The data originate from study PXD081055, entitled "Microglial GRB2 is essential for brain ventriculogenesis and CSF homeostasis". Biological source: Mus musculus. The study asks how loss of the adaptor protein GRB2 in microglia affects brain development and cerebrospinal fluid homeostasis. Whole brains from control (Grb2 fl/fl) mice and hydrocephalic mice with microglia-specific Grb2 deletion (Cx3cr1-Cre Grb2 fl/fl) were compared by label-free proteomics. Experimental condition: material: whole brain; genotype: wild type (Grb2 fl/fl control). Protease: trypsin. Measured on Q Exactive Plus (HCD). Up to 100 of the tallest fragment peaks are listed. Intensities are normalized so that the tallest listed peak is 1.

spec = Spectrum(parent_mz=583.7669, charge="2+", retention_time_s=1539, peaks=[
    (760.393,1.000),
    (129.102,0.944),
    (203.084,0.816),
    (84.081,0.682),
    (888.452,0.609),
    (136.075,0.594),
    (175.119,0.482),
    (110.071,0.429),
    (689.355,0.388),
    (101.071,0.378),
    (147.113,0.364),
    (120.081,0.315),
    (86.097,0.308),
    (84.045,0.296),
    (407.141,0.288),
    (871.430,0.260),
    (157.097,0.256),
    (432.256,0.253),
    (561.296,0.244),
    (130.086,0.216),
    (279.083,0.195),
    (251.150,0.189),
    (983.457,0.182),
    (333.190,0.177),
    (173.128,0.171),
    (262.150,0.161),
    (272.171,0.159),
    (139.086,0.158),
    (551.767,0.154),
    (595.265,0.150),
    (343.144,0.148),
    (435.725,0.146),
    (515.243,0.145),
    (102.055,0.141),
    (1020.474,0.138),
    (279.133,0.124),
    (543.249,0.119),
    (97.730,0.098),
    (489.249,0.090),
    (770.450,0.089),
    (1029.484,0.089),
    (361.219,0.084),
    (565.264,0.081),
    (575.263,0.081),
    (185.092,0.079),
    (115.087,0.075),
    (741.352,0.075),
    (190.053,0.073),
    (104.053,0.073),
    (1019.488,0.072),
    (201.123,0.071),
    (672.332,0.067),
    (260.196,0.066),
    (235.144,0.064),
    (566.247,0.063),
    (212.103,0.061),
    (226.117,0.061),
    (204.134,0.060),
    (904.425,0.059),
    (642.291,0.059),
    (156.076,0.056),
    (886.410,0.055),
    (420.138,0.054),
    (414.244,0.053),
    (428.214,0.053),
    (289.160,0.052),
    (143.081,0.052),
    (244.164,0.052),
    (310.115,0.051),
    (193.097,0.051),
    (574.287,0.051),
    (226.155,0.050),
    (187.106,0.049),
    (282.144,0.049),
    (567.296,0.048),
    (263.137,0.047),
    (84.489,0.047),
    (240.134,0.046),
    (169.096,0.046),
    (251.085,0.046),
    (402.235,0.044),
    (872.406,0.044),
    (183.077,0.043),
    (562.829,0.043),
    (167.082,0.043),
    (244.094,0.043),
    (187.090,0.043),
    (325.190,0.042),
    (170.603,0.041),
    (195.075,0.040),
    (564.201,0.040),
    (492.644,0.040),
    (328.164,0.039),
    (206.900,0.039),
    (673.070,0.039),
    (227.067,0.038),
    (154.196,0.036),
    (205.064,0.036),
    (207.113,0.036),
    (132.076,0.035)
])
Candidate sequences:
1) M[Oxidation]MQAQEAVSR (prob. 90%)
2) MM[Oxidation]QAQEAVSR (prob. 10%)
Molecular formula: C45H79N15O17S2
Monoisotopic mass: 1165.5220 Da
Mass error: -2.3 ppm
Share of listed intensity explained: 37%
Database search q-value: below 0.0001
Precursor neutral mass: 1165.519 Da
Ion assignments, taking the likeliest candidate: imm(E-H2O) (84.045), imm(Q) (101.071), imm(E) (102.055), imm(M) (104.053), y1 (175.119), a2 (251.085), y2 (262.150), b2 (279.083), int(QAQ) (328.164), b3-CH4SO (343.144), y3 (361.219), b3 (407.141), y4-H2O (414.244), int(QEAV) (428.214), y4 (432.256), y8-H2O^2 (435.725), p-CH4SO^2 (551.767), y5 (561.296), y6-NH3 (672.332), y6 (689.355), y7 (760.393), y8-NH3 (871.430), y8 (888.452), y9 (1019.488)